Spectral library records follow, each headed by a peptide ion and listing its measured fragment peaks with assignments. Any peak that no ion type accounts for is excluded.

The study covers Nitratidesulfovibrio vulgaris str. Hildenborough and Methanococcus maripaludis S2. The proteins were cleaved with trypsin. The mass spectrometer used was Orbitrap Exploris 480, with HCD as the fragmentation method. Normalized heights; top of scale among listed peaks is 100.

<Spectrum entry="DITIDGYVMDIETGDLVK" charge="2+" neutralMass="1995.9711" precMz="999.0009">
<Mz>129.103 136.076 147.113 187.145 197.130 201.125 215.140 229.119 286.142 312.157 330.168 336.121 387.193 425.241 435.188 486.259 531.320 540.265 558.277 597.292 615.301 632.367 760.354 761.409 778.370 874.493 989.519 1120.561 1219.630 1382.706 1439.716 1554.745</Mz>
<RelativeIntensity>29 19 15 32 8 71 23 64 18 81 100 14 9 30 11 9 15 8 8 10 13 30 12 33 8 31 40 96 72 16 38 48</RelativeIntensity>
<ion>"y1-H2O" "Y immonium" "y1" "int(IT-CO)" "int(IT-H2O)" "a2" "int(IT)" "b2" "int(IDG)" "b3-H2O" "b3" "int(DGY)" "int(TIDG)" "b4-H2O" "int(DGYV)" "y9-H2O²⁺" "y5" "b5-H2O" "b5" "b6-H2O" "b6" "y6" "b7-H2O" "y7" "b7" "y8" "y9" "y10" "y11" "y12" "y13" "y14"</ion>
</Spectrum>
Probability correct: 0.99

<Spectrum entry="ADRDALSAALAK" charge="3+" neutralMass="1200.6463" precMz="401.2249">
<Mz>129.103 130.087 147.113 159.077 200.141 212.104 218.151 229.605 230.114 256.167 265.124 280.678 327.205 331.236 356.176 365.180 395.219 458.202 473.310 501.243 529.238 542.334 556.812 560.342 565.814 614.327 642.323 673.429 701.365 711.340 729.358 800.395 853.428</Mz>
<RelativeIntensity>24 14 31 15 7 2 36 4 25 8 6 2 2 19 2 3 6 34 31 29 100 4 3 76 6 17 32 3 2 10 9 5 4</RelativeIntensity>
<ion>"y1-H2O" "y1-NH3" "y1" "a2" "y2-H2O" "int(SAA-H2O)" "y2" "b4²⁺" "int(SAA)" "int(AAL)" "b5²⁺" "y6²⁺" "int(AALA)" "y3" "b7-H2O²⁺" "b7²⁺" "precursor-H2O³⁺" "b4" "y5" "a5" "b5" "y6-H2O" "y11-H2O²⁺" "y6" "y11²⁺" "a6" "b6" "y7" "a7" "b7-H2O" "b7" "b8" "b9-H2O"</ion>
</Spectrum>
Probability correct: 0.99

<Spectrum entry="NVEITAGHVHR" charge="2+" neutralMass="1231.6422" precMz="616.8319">
<Mz>102.055 110.072 175.120 186.124 197.093 201.124 214.120 229.118 243.135 303.169 312.179 315.169 325.150 326.135 338.687 343.163 389.211 411.248 428.253 436.749 445.753 456.248 501.270 510.275 539.285 548.307 557.295 559.809 588.306 605.329 607.825 608.319 610.322 659.339 676.367 759.408 760.391 777.415 794.420 822.417 872.490 873.471 890.500 921.486 1001.532 1019.543 1058.537</Mz>
<RelativeIntensity>6 2 19 80 3 1 56 4 6 1 13 1 1 5 2 48 9 8 1 1 9 5 12 21 2 10 3 6 2 35 5 10 2 1 39 2 4 100 3 4 2 2 58 3 7 89 3</RelativeIntensity>
<ion>"E immonium" "H immonium" "y1" "a2" "b2-NH3" "int(VE-CO)" "b2" "int(VE)" "int(EI)" "y5²⁺" "y2" "a3" "b3-H2O" "b3-NH3" "y6²⁺" "b3" "y7²⁺" "y3" "a4" "y8-H2O²⁺" "y8²⁺" "b4" "y9-H2O²⁺" "y9²⁺" "b5-H2O" "y4" "b5" "y10²⁺" "y5-NH3" "y5" "precursor-H2O²⁺" "precursor-NH3²⁺" "b6-H2O" "y6-NH3" "y6" "y7-H2O" "y7-NH3" "y7" "a8" "b8" "y8-H2O" "y8-NH3" "y8" "b9" "y9-H2O" "y9" "b10"</ion>
</Spectrum>
Probability correct: 0.99

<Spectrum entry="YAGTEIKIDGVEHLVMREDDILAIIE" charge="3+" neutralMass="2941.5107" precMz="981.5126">
<Mz>110.072 136.076 148.061 207.115 235.111 261.146 298.213 374.231 522.218 607.312 635.312 707.358 707.863 763.895 813.427 876.487 973.503 991.517 1128.040 1136.568 1168.612 1184.587 1193.102 1249.651 1276.653 1285.163 1333.184 1341.709</Mz>
<RelativeIntensity>18 28 22 12 12 100 8 9 7 6 6 12 12 7 6 11 19 19 6 32 20 8 37 22 25 56 6 17</RelativeIntensity>
<ion>"H immonium" "Y immonium" "y1" "a2" "b2" "y2" "int(ILA)" "y3" "b5" "a6" "b6" "b13²⁺" "b13²⁺+i" "b14²⁺" "b15²⁺" "b8" "b9-H2O" "b9" "b20-NH3²⁺" "b20²⁺" "y10-H2O" "b21-NH3²⁺" "b21²⁺" "b22²⁺" "b12" "b23²⁺" "b24-NH3²⁺" "b24²⁺"</ion>
</Spectrum>
Probability correct: 0.99

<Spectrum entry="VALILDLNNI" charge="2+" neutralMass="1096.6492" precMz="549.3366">
<Mz>132.102 143.118 157.134 171.113 185.130 199.181 227.176 228.135 229.094 229.119 246.146 284.197 298.214 342.206 343.161 360.188 369.289 397.282 411.295 455.289 456.248 457.206 510.366 570.289 571.274 625.393 684.362 738.473 796.450</Mz>
<RelativeIntensity>22 51 6 89 7 35 26 13 10 42 23 100 17 26 34 12 32 42 10 24 19 9 18 15 24 37 22 10 6</RelativeIntensity>
<ion>"y1" "a2" "int(AL-CO)" "b2" "int(AL)" "int(LI-CO)" "int(LI)" "y2-H2O" "int(NN)" "y2-NH3" "y2" "b3" "int(ALI)" "int(ILD)" "y3-NH3" "y3" "a4" "b4" "int(ALIL)" "int(LILD)" "y4-NH3" "int(DLNN)" "b5" "y5-H2O" "y5-NH3" "b6" "y6-NH3" "b7" "y7-H2O"</ion>
</Spectrum>
Probability correct: 0.99